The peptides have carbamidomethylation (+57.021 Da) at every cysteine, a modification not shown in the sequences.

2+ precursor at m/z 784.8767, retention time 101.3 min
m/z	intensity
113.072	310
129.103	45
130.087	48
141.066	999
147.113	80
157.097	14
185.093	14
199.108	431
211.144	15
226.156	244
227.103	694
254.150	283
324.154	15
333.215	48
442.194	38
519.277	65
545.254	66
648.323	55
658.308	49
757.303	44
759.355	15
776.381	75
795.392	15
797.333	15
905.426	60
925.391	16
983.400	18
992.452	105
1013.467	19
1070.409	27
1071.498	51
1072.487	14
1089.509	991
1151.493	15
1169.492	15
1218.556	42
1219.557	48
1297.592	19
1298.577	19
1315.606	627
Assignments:
113.07  a1+
129.10  y1-H2O+
130.09  y1-NH3+
141.07  b1+
147.11  y1+
157.10  internal PS-CO
185.09  internal PS
199.11  internal PE-CO
211.14  internal LP
226.16  a2+
227.10  internal PE
254.15  b2+
324.15  internal PEP
333.22  y3+
442.19  internal PSEQ
519.28  y5+
545.25  y10++
648.32  y6+
658.31  y12++
759.36  y7-NH3+
776.38  y7+
905.43  y8+
992.45  y9+
1071.50  y10-H2O+
1072.49  y10-NH3+
1089.51  y10+
1218.56  y11+
1219.56  y11+ iso1
1297.59  y12-H2O+
1298.58  y12-NH3+
1315.61  y12+
Sequence: [Carbamyl]-PLPEPSEQEGESVK, probability 99%
Formula: C66H105N17O27
Theoretical neutral mass: 1567.7366 Da
Bonds covered: 11 of 13
Order taken from the database: G10-E11, S12-V13

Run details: Origin (species): Homo sapiens. Sample details: strain: HEK293T; material: cells; method: Q Exactive, data-dependent MS/MS. Proteolysis was carried out with trypsin. Tandem mass spectra were obtained by HCD.